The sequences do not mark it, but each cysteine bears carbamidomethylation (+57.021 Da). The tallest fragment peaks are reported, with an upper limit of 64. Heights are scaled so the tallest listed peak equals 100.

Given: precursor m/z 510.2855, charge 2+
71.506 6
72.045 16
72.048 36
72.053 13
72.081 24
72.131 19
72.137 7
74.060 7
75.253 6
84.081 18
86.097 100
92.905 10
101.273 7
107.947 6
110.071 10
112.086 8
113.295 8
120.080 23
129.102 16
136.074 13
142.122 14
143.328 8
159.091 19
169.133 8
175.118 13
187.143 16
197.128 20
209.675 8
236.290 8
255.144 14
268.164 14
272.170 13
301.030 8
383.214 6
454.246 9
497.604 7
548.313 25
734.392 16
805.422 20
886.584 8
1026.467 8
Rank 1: LTAWYLPR 99%
Modifications: none; Formula: C50H74N12O11; Precursor error: -3.5 ppm; Share of listed intensity explained: 50%; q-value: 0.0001; From protein: Outer membrane protein beta-barrel domain-containing protein (NITMOv2_0209, A0A0K2G6S3); Measured neutral mass: 1018.556 Da; Residues the ladder does not order: L1-T2, Y5-L6
Matched peaks: 175.118: y1; 272.170: y2; 548.313: y4; 734.392: y5; 805.422: y6; 255.144: y2-NH3; 197.128: b2-H2O; 268.164: b3-H2O; 454.246: b4-H2O; 187.143: a2; 74.060: immonium T; 86.097: immonium L/I; 112.086: immonium R-NH3; 136.074: immonium Y; 159.091: immonium W

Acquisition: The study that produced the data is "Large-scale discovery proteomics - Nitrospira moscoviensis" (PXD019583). organism=Nitrospira moscoviensis. Digestion enzyme: trypsin. Analysis was carried out on Q Exactive.